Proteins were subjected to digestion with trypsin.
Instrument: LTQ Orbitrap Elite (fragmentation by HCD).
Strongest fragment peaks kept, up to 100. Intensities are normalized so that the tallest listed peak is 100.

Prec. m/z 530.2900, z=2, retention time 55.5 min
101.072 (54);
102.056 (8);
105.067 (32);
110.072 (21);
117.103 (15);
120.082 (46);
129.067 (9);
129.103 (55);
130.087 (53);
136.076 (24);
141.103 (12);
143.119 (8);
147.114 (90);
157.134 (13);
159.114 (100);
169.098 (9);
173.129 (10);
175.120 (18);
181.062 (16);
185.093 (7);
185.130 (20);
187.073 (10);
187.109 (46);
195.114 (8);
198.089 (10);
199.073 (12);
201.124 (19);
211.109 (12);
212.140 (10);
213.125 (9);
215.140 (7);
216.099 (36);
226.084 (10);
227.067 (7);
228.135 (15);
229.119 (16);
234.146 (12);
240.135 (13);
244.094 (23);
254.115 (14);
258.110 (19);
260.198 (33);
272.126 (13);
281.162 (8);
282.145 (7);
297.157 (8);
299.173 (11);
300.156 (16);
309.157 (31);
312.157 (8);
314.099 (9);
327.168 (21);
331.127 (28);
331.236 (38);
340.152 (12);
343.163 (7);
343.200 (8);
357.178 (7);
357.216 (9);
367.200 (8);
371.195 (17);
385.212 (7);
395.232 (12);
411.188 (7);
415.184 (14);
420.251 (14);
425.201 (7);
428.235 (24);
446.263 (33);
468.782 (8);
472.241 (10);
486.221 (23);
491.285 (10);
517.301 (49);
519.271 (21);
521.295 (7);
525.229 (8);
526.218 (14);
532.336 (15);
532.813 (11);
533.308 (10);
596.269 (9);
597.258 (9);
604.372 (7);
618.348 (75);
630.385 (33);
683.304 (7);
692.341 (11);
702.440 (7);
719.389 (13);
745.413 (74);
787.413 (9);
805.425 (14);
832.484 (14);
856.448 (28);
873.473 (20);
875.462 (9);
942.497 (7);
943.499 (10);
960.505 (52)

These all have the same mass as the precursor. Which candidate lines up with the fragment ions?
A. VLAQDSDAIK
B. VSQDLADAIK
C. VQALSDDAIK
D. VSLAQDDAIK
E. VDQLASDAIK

Select B (VSQDLADAIK). The matched b and y ions number 5 for A, 10 for B, 7 for C, 7 for D and 6 for E.

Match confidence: 0.99
Matched peaks:
m/z 147.114: y1
m/z 260.198: y2
m/z 331.236: y3
m/z 446.263: y4
m/z 517.301: y5
m/z 630.385: y6
m/z 745.413: y7
m/z 873.473: y8
m/z 960.505: y9
m/z 187.109: b2
m/z 129.103: y1-H2O
m/z 130.087: y1-NH3
m/z 856.448: y8-NH3
m/z 428.235: y8-H2O^2
m/z 942.497: y9-H2O
m/z 472.241: y9-NH3^2
m/z 169.098: b2-H2O
m/z 297.157: b3-H2O
m/z 159.114: a2
m/z 258.110: internal ADA
m/z 300.156: internal DLA
m/z 331.127: internal SQD
m/z 357.178: internal QDL
m/z 371.195: internal LADA
m/z 415.184: internal DLAD
m/z 101.072: immonium Q